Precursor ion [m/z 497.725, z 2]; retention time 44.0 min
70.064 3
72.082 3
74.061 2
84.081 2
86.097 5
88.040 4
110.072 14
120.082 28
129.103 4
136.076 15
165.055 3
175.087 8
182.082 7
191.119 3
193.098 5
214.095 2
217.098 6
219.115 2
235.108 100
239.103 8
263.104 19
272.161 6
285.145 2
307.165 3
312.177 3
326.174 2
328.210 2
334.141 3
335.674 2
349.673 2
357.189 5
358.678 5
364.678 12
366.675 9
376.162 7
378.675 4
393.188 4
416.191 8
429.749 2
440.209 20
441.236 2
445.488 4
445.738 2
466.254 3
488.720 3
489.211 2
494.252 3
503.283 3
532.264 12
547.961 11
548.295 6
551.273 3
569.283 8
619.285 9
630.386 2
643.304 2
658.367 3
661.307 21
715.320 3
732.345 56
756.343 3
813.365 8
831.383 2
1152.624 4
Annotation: 182.082 = y1 +Y; 239.103 = y2 +G; 376.162 = y3 +H; 532.264 = y4 +R; 661.307 = y5 +E; 732.345 = y6 +A; 366.675 = y6++; 440.209 = y7++ +F; 263.104 = b2 +DF; 334.141 = b3 +A; 619.285 = b5 +ER; 756.343 = b6 +H; 378.675 = b6++; 813.365 = b7 +G; 715.320 = y6-NH3; 88.040 = a1; 235.108 = a2; 488.720 = prec-H2O++; 489.211 = prec-NH3++; 191.119 = int(FA-CO); 219.115 = int(FA); 357.189 = int(AER); 494.252 = int(AERH); 110.072 = imm. H; 120.082 = imm. F; 136.076 = imm. Y
Leading candidate: DFAERHGY
Conf.: very strong
Calculated monoisotopic mass: 993.4304 Da
Share of listed intensity explained: 71%
Cleavages seen: 7 of 7
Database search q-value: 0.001
Organism: Homo sapiens
Observed mass: 993.435 Da
Order not shown by the fragments: none

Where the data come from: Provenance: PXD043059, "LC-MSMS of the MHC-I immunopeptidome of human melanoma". This one is from Homo sapiens. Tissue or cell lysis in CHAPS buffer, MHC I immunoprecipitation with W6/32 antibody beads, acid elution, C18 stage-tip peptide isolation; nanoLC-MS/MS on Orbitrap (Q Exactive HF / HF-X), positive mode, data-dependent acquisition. Sample details: extract: MHC class I immunoprecipitated peptides. Proteolytic digestion was not part of the sample preparation.